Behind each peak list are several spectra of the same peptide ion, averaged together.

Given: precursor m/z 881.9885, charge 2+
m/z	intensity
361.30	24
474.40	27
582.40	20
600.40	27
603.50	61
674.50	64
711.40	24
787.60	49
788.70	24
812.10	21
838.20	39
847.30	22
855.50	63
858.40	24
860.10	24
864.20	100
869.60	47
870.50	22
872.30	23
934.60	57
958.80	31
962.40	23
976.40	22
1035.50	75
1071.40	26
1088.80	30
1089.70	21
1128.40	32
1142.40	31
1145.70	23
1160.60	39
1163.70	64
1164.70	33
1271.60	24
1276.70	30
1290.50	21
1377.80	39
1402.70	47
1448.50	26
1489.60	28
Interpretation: NSLATLQTFLAELSVR
Reliability: 99%
Chemical formula: C78H131N21O25
Monoisotopic mass: 1761.9625 Da
Intensity explained: 56%
Backbone bonds with an ion: 11 of 15
From protein: UPF0588 membrane protein C20F10.02c (SPBC20F10.02c, O42972)
Protein positions: 88-103
Protein's organism: Schizosaccharomyces pombe
Order taken from the database: N1-A4, V15-R16
Identified fragments: y3+ 361.30 | y4+ 474.40 | y5+ 603.50 | y6+ 674.50 | y7+ 787.60 | y8+ 934.60 | y9+ 1035.50 | y10+ 1163.70 | y11+ 1276.70 | y12+ 1377.80 | b6+ 600.40 | b9+ 976.40 | b11+ 1160.60 | b13+ 1402.70 | b14+ 1489.60 | y10-H2O+ 1145.70 | b7-NH3+ 711.40 | b12-H2O+ 1271.60 | b6-H2O+ or y10++ 582.40 | y7+ isotope 788.70 | y10+ isotope 1164.70

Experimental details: Species: Schizosaccharomyces pombe. Fragmentation used: CID. Fragment masses are of low resolution, good to about 0.5 m/z.